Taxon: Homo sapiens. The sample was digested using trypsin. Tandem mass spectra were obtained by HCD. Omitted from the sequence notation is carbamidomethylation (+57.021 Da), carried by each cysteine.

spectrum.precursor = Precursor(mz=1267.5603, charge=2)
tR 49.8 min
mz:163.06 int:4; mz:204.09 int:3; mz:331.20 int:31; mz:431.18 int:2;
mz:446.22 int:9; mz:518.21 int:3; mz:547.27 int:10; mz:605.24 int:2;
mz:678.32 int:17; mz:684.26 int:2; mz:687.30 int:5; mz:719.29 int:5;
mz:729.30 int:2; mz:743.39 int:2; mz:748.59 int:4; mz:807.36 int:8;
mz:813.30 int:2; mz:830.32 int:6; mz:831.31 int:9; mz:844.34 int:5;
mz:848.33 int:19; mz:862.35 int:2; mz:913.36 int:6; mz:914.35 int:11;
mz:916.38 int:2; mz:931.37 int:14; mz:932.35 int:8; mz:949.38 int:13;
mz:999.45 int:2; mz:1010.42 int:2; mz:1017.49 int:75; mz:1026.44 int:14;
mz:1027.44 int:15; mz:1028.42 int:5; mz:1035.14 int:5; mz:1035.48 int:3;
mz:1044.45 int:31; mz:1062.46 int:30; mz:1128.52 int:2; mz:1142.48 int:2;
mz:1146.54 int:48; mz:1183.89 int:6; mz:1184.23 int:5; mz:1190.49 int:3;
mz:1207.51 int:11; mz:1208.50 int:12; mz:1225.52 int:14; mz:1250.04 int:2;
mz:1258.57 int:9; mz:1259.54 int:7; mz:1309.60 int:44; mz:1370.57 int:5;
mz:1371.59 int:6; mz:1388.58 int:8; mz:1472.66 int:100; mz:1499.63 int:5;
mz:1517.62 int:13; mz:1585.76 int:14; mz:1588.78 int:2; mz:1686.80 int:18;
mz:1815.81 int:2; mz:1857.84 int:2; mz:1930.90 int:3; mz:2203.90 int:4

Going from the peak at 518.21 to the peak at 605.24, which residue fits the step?
The peaks are 87.03 apart, matching serine (S) with residue mass 87.03.

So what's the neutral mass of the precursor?
2533.106 Da; that is (m/z − 1.00728) times 2.

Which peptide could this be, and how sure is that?
SLDDSSNETIYYEPLEMTDPSK, secure

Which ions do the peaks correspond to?
* 1472.66 = y12
* 1017.49 = y9
* 1146.54 = y10
* 1309.60 = y11
* 331.20 = y3
* 1044.45 = b10-H2O
* 1062.46 = b10
* 848.33 = b8
* 1686.80 = y14
* 678.32 = y6
* 1225.52 = b11
* 1585.76 = y13
* 931.37 = b9-H2O
* 1517.62 = b13
* 949.38 = b9
* 1208.50 = b11-NH3
* 1207.51 = b11-H2O
* 547.27 = y5
* 1258.57 = parent-H2O^2
* 831.31 = b8-NH3
* 446.22 = y4
* 807.36 = y7
* 932.35 = b9-NH3
* 1388.58 = b12
* 830.32 = b8-H2O
* 1499.63 = b13-H2O
* 687.30 = int. PLEMTD
* 719.29 = b7
* 1370.57 = b12-H2O
* 518.21 = b5
* 1128.52 = y10-H2O
* 431.18 = b4
* 605.24 = b6